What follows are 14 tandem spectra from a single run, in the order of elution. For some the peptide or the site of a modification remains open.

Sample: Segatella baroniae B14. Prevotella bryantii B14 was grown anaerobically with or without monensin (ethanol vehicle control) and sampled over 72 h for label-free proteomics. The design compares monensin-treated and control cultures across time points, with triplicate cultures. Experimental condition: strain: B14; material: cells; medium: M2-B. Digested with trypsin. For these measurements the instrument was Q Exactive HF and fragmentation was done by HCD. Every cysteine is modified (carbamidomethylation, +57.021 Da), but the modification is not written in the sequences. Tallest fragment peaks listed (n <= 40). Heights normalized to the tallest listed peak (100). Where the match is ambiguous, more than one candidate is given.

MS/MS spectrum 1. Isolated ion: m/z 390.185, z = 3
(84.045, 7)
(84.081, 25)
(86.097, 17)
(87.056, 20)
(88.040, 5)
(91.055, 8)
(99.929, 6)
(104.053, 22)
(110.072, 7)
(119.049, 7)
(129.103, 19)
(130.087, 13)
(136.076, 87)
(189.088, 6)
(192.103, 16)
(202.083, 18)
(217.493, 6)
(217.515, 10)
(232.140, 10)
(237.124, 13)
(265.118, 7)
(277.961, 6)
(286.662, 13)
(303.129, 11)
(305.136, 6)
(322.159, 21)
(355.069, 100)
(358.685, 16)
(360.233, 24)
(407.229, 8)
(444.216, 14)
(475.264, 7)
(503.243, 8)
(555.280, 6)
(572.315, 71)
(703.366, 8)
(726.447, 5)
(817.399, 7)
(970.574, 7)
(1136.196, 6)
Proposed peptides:
1. YTSNMPDGRK (0.99)
Protein: Formate acetyltransferase (pflB, D8E078)
Peaks accounted for:
imm(K-NH3) 84.081
imm(N) 87.056
imm(D) 88.040
imm(M) 104.053
y1-H2O 129.103
y1-NH3 130.087
imm(Y) 136.076
internal TS 189.088
internal SN 202.083
a2 237.124
b2 265.118
y5++ 286.662
internal TSN 303.129
y3 360.233
y4 475.264
y9++ 503.243
y5 572.315
y7 817.399

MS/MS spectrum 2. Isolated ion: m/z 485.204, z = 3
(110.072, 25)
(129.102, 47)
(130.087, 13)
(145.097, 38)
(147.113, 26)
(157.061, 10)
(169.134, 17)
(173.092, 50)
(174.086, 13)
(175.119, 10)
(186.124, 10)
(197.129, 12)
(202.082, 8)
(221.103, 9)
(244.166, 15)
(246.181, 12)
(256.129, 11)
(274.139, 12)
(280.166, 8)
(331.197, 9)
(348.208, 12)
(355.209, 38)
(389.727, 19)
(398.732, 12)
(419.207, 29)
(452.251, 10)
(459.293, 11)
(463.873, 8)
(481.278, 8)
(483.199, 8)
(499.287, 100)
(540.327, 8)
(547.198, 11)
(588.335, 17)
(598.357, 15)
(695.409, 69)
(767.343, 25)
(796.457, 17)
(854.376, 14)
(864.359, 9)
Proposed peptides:
1. HM[+15.9949]FDMGDGKPM[+15.9949]R (0.60)
2. HM[+15.9949]FDM[+15.9949]GDGKPMR (0.25)
3. HMFDM[+15.9949]GDGKPM[+15.9949]R (0.05)
Too few site-determining ions to place the modification firmly.
Protein: Uncharacterized protein (PBR_1730, D8DW09)
Peaks accounted for (best match):
imm(H) 110.072
y1 175.119
b2-CH4SO 221.103
y3-CH4SO 355.209
y3 419.207
prec-CH4SO+++ 463.873
b4-CH4SO 483.199
y5-CH4SO 540.327
b4 547.198
Likely also present: TATPVPASPK, 2+, precursor 484.77. Ions: y1 147.113, b2 173.092, y2 244.166, b3 274.139, y3 331.197, y5 499.287, y6 598.357, y7 695.409, y8 796.457

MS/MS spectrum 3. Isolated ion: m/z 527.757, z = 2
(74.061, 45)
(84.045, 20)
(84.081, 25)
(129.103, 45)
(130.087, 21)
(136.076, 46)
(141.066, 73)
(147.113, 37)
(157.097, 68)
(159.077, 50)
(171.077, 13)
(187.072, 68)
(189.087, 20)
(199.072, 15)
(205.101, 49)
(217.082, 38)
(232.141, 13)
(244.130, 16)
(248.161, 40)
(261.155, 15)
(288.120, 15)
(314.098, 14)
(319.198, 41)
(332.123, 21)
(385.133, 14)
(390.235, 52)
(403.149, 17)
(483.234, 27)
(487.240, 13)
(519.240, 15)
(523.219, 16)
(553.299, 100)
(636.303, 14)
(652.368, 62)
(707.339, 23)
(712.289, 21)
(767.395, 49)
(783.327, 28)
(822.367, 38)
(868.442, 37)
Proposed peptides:
1. ADTDVYAATK (0.99)
Protein: B-1,4-endoglucanase (PBR_0368, D8DY19)
Peaks accounted for:
imm(T) 74.061
imm(K-NH3) 84.081
y1-H2O 129.103
y1-NH3 130.087
imm(Y) 136.076
y1 147.113
a2 159.077
b2 187.072
internal DT-CO 189.087
internal DT-H2O 199.072
internal DT 217.082
internal AAT 244.130
y2 248.161
b3 288.120
y3 319.198
b4-H2O 385.133
y4 390.235
b4 403.149
y9-H2O++ 483.234
prec-NH3++ 519.240
y5 553.299
y6 652.368
y7 767.395
y8 868.442

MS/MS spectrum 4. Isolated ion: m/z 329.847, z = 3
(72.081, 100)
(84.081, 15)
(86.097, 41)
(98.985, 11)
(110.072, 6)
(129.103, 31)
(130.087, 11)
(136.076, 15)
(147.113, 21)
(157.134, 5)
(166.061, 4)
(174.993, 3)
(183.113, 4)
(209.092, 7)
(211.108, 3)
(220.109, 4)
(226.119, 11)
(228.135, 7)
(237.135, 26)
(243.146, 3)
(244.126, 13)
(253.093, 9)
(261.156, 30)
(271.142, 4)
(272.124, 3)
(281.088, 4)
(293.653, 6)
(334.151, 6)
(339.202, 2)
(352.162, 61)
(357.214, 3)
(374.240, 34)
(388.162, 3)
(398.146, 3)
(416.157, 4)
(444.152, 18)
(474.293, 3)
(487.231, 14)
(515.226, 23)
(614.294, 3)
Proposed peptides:
1. VHDYVLNK (0.99)
Protein: OmpA-related protein (PBR_2166, D8DWT8)
Peaks accounted for:
imm(V) 72.081
imm(K-NH3) 84.081
imm(L/I) 86.097
imm(H) 110.072
y1-H2O 129.103
y1-NH3 130.087
imm(Y) 136.076
y1 147.113
internal LN 228.135
b2 237.135
y2-H2O 243.146
internal HD 253.093
y2 261.156
b3-H2O 334.151
b3 352.162
y3-NH3 357.214
y3 374.240
internal HDY 416.157
a4 487.231
b4 515.226
b5 614.294

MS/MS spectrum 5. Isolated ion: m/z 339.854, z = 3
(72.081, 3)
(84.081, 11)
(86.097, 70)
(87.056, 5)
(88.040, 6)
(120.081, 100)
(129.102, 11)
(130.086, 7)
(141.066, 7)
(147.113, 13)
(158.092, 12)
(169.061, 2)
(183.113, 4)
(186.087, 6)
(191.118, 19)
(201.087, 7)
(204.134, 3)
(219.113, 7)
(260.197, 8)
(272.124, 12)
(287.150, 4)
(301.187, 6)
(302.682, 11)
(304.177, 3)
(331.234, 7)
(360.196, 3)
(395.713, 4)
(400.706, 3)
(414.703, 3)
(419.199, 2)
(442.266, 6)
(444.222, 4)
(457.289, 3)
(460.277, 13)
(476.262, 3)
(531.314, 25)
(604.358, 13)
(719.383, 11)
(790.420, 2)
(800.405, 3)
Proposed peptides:
1. INADFRPGK (0.99)
Protein: CHU large protein candidate polyfunctional acetylxylan esterase/B-xylosidase/a-L-arabinofuranosidase, CBM9 module, Glycoside Hydrolase Family 43 protein and Carbohydrate Esterase Family 6 protein (PBR_0392, D7SFG9)
Peaks accounted for:
imm(K-NH3) 84.081
imm(L/I) 86.097
imm(N) 87.056
imm(D) 88.040
imm(F) 120.081
y1-H2O 129.102
y1-NH3 130.086
y1 147.113
internal NA-CO 158.092
internal NA 186.087
y2 204.134
y3 301.187
y5++ 302.682
internal FR 304.177
y6++ 360.196
y7++ 395.713
y8-NH3++ 444.222
y4 457.289
y5 604.358
y6 719.383
y7 790.420

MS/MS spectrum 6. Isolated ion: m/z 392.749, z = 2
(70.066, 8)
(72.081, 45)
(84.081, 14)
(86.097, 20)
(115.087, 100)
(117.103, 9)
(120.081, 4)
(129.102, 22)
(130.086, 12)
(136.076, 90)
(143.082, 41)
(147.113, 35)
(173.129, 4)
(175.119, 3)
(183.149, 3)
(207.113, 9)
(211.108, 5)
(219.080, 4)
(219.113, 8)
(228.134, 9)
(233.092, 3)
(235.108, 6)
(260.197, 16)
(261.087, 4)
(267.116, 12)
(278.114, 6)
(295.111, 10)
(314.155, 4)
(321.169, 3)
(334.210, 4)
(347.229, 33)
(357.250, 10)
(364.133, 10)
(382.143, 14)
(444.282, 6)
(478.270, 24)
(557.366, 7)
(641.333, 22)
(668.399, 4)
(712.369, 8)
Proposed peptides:
1. NIIPSIK (0.99)
Protein: Putative oxaloacetate decarboxylase (PBR_1818, D8DUR7)
Peaks accounted for:
imm(P) 70.066
imm(K-NH3) 84.081
imm(L/I) 86.097
y1-H2O 129.102
y1-NH3 130.086
y1 147.113
b2-NH3 211.108
b2 228.134
y2 260.197
y3 347.229
y4 444.282
y5 557.366

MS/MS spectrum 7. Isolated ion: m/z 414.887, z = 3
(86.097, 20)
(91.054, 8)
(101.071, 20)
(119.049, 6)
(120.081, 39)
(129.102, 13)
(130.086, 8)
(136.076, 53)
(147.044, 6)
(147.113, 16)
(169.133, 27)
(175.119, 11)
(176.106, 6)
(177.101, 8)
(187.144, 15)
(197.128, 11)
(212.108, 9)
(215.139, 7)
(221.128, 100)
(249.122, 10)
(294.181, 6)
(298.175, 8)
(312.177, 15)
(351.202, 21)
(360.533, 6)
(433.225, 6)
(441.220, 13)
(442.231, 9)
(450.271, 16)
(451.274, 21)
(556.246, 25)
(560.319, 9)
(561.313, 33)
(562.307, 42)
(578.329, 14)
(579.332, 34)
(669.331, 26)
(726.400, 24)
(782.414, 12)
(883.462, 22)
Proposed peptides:
1. YPVTLLDEHR (0.99)
Protein: Putative xylanase (PBR_0286, D8DV07)
Peaks accounted for:
imm(L/I) 86.097
imm(Y) 136.076
y1 175.119
y3-H2O++ 212.108
internal PVT 298.175
y2 312.177
y9+++ 360.533
y7-H2O++ 433.225
y3 441.220
y7++ 442.231
y4 556.246
y5 669.331
y6 782.414
y7 883.462

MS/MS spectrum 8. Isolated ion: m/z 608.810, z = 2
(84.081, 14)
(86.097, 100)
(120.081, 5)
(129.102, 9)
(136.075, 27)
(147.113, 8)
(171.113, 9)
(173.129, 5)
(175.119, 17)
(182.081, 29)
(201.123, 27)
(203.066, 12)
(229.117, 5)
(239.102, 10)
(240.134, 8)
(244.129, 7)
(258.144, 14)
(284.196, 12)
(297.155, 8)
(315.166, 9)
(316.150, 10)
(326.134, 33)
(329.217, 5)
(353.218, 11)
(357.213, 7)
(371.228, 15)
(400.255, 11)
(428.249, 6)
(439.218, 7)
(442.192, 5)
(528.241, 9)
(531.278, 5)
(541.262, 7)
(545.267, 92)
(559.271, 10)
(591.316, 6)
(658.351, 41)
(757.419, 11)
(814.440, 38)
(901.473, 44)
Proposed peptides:
1. SDLSGVIPGTDR (0.99)
Protein: CHU large protein candidate polyfunctional acetylxylan esterase/B-xylosidase/a-L-arabinofuranosidase, CBM9 module, Glycoside Hydrolase Family 43 protein and Carbohydrate Esterase Family 6 protein (PBR_0392, D7SFG9)
Peaks accounted for:
imm(L/I) 86.097
internal LS-CO 173.129
y1 175.119
internal LS 201.123
b2 203.066
internal DL 229.117
internal LSG-H2O 240.134
internal SGV 244.129
internal LSG 258.144
b3 316.150
internal LSGV 357.213
b5-H2O 442.192
y5-NH3 528.241
a6 531.278
b6-H2O 541.262
y5 545.267
b6 559.271
y6 658.351
y7 757.419
y8 814.440
y9 901.473

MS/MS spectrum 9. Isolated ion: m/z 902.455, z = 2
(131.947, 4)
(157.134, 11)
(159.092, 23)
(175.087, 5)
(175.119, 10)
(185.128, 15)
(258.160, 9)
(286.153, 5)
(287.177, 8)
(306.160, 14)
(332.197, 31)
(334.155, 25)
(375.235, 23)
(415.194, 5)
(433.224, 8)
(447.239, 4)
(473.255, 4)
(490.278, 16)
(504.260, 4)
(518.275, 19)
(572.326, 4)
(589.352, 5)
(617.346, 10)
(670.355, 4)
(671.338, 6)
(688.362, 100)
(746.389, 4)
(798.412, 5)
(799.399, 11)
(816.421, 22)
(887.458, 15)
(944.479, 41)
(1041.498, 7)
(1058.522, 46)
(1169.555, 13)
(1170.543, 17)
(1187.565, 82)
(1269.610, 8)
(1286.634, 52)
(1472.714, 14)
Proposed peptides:
1. ALFWVENGAQPTDTVR (0.99)
Protein: Small ribosomal subunit protein bS16 (rpsP, D8DW52)
Peaks accounted for:
a2 157.134
imm(W) 159.092
y1 175.119
b2 185.128
internal WV-CO 258.160
internal WV 286.153
internal FW-CO 306.160
b3 332.197
internal FW 334.155
y3 375.235
internal FWV 433.224
internal LFW 447.239
a4 490.278
b4 518.275
a5 589.352
b5 617.346
y6-H2O 670.355
y6-NH3 671.338
y6 688.362
b6 746.389
y7-H2O 798.412
y7-NH3 799.399
y7 816.421
y8 887.458
y9 944.479
y10-NH3 1041.498
y10 1058.522
y11-H2O 1169.555
y11-NH3 1170.543
y11 1187.565
y12-NH3 1269.610
y12 1286.634
y13 1472.714

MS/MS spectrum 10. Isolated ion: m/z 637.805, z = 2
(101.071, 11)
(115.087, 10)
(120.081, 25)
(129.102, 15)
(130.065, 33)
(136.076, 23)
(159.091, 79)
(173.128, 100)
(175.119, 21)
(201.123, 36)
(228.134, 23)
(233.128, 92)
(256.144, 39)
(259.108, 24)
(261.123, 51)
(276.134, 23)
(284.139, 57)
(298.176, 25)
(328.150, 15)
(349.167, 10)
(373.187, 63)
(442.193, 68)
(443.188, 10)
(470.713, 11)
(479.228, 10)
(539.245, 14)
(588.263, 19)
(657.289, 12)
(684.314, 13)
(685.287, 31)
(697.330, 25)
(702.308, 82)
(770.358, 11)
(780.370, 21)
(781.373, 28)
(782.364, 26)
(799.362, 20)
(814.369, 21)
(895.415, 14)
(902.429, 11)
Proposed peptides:
1. SLPYPTENPWA (0.99)
Protein: L-fucose isomerase-like protein (PBR_0769, D8DSY3)
Peaks accounted for:
imm(Y) 136.076
imm(W) 159.091
a2 173.128
b2 201.123
y2 276.134
b3 298.176
internal PTE 328.150
y3 373.187
internal PTEN 442.193
internal PTENP 539.245
internal PYPTE 588.263
internal PYPTEN 702.308
y7 814.369
b8 902.429

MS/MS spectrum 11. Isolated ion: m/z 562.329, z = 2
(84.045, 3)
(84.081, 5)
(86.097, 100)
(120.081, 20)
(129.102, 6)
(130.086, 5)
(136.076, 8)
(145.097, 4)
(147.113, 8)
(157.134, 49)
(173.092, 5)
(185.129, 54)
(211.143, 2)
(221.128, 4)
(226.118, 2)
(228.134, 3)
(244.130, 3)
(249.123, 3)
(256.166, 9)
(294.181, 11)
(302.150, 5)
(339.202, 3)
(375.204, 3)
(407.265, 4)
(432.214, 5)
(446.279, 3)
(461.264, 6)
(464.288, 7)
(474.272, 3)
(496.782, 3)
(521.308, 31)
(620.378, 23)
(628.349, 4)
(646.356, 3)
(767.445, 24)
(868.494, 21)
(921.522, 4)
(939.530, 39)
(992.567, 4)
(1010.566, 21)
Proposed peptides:
1. IAATFVGGLFK (0.99)
Protein: Uncharacterized protein (PBR_1252, D8DTK1)
Peaks accounted for:
imm(K-NH3) 84.081
imm(L/I) 86.097
imm(F) 120.081
y1-H2O 129.102
y1-NH3 130.086
internal AT-CO 145.097
y1 147.113
a2 157.134
internal AT 173.092
b2 185.129
internal TF-CO 221.128
internal AAT-H2O 226.118
internal GGL 228.134
internal AAT 244.130
internal TF 249.123
b3 256.166
y2 294.181
b4-H2O 339.202
internal GGLF 375.204
y3 407.265
y4-H2O 446.279
y9-H2O++ 461.264
y4 464.288
y10-H2O++ 496.782
y5 521.308
y6 620.378
y7 767.445
y8 868.494
y9-H2O 921.522
y9 939.530
y10 1010.566

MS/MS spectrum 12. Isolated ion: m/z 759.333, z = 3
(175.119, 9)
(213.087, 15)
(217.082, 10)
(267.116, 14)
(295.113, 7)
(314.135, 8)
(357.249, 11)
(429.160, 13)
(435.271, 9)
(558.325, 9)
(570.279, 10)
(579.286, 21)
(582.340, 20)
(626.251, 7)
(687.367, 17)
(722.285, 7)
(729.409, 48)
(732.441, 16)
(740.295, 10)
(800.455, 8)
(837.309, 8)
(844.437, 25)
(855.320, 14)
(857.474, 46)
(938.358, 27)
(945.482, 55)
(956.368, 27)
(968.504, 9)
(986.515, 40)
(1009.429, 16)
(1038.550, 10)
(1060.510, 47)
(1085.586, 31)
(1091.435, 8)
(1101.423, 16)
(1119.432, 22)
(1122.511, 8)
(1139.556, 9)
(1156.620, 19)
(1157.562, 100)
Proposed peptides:
1. TDGSAGHNDTYPDTDFFLFR (0.99)
Protein: Outer membrane protein (PBR_0331, D8DXY2)
Peaks accounted for:
y1 175.119
internal PD 213.087
b2 217.082
internal PDT 314.135
internal PDTD 429.160
y3 435.271
y9-H2O++ 570.279
y9++ 579.286
y4 582.340
b7 626.251
b8-H2O 722.285
y5 729.409
b8 740.295
b9-H2O 837.309
y6 844.437
b9 855.320
b10-H2O 938.358
y7 945.482
b10 956.368
y8 1060.510
a11 1091.435
b11-H2O 1101.423
b11 1119.432
y9-H2O 1139.556
y9 1157.562
Likely also present: MYATIEDANLAVEGIENSPIK, 3+, precursor 760.05. Ions: b2 295.113, y3 357.249, y5 558.325, y6 687.367, y7 800.455, y8 857.474, y9 986.515, b9 1009.429, y10 1085.586, b10 1122.511, y11 1156.620

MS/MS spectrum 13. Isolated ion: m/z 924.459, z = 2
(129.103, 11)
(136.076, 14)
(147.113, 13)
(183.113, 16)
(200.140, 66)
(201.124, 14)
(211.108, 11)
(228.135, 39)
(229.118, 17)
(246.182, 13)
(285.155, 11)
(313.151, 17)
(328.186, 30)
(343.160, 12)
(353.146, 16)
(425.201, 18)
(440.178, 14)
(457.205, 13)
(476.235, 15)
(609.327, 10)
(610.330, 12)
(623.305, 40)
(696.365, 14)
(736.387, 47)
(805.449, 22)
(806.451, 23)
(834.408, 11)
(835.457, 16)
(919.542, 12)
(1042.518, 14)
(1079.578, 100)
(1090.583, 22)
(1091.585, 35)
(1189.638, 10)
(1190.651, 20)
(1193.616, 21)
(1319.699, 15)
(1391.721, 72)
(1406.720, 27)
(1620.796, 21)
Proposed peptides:
1. NLGGDPTNPFVIFDDVK (0.99)
Protein: transketolase (tkt, D8DYQ1)
Peaks accounted for:
y1-H2O 129.103
y1 147.113
a2 200.140
b2-NH3 211.108
b2 228.135
y2 246.182
b3 285.155
internal PTN 313.151
internal LGGD 343.160
b5-NH3 440.178
b5 457.205
y4 476.235
y5 623.305
y12++ 696.365
y6 736.387
y7 835.457
y9 1079.578
y10 1193.616
y12 1391.721
y15 1620.796
Likely also present: IDVLSEVGDLPVAIYDK, 2+, precursor 923.50. Ions: b2 229.118, b3 328.186, y3 425.201, y5 609.327, y7 805.449, y10 1090.583

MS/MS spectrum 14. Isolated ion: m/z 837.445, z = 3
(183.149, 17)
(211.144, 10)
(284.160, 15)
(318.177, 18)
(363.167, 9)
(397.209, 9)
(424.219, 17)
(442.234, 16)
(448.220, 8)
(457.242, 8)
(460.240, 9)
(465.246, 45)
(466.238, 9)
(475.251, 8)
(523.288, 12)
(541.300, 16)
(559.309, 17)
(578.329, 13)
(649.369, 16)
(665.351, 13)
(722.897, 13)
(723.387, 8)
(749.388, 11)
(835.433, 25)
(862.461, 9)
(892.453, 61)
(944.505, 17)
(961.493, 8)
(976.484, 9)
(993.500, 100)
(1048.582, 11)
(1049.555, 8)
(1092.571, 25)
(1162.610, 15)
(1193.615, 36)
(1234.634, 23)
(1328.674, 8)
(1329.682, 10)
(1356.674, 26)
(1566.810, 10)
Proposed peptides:
1. STLSAVLTGNPLYTVTGGEAIFNGK (0.99)
Protein: FeS assembly ATPase SufC (sufC, D8DXH7)
Peaks accounted for:
internal PL-CO 183.149
internal PL 211.144
b3-H2O 284.160
y3 318.177
b5-H2O 442.234
y4-NH3 448.220
b5 460.240
y4 465.246
internal PLYT 475.251
b6-H2O 541.300
b6 559.309
y5 578.329
y6 649.369
y8 835.433
y9 892.453
b10 944.505
y10 993.500
y11 1092.571
y12 1193.615
y13 1356.674
y15 1566.810